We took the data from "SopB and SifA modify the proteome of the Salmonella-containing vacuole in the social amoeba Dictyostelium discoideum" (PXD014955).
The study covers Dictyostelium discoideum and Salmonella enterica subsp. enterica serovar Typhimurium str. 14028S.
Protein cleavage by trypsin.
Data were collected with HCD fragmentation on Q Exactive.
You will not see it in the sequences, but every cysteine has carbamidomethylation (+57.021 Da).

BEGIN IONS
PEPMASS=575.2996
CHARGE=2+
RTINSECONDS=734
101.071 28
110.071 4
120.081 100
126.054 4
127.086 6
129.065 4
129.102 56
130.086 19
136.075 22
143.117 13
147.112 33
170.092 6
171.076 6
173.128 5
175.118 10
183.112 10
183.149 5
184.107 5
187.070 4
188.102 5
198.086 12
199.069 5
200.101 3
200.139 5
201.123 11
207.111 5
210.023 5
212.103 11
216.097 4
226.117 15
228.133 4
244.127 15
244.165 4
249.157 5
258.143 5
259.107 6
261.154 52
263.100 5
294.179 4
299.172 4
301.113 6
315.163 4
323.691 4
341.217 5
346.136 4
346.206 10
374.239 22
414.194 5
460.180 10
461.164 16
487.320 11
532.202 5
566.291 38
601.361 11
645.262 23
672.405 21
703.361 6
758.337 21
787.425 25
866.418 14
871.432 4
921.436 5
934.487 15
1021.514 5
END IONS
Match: QSFDANLLNK (prob. 0.99)
Calculated mass: 1148.5826 Da | Share of listed intensity explained: 73% | Cleavages seen: 9 of 9 | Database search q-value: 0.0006 | Protein match: Acyl-coenzyme A oxidase (DDB_G0277477, Q8MMS1) | Position in protein: 34-43 | Residues whose order the peaks leave open: none
What each peak is: a1 = 101.071 | F immonium = 120.081 | y1-H2O = 129.102 | y1-NH3 = 130.086 | y1 = 147.112 | internal DA = 187.070 | a2 = 188.102 | b2-H2O = 198.086 | b2-NH3 = 199.069 | internal NL-CO = 200.139 | b2 = 216.097 | internal NL = 228.133 | y2-NH3 = 244.127 | y2 = 261.154 | internal FD = 263.100 | internal ANL = 299.172 | internal DAN = 301.113 | internal NLL = 341.217 | b3-NH3 = 346.136 | y3 = 374.239 | internal DANL = 414.194 | b4-H2O = 460.180 | b4-NH3 = 461.164 | y4 = 487.320 | b5-NH3 = 532.202 | prec-H2O 2+ = 566.291 | y5 = 601.361 | b6-H2O = 645.262 | y6 = 672.405 | b7-H2O = 758.337 | y7 = 787.425 | b8-H2O = 871.432 | y8 = 934.487 | y9 = 1021.514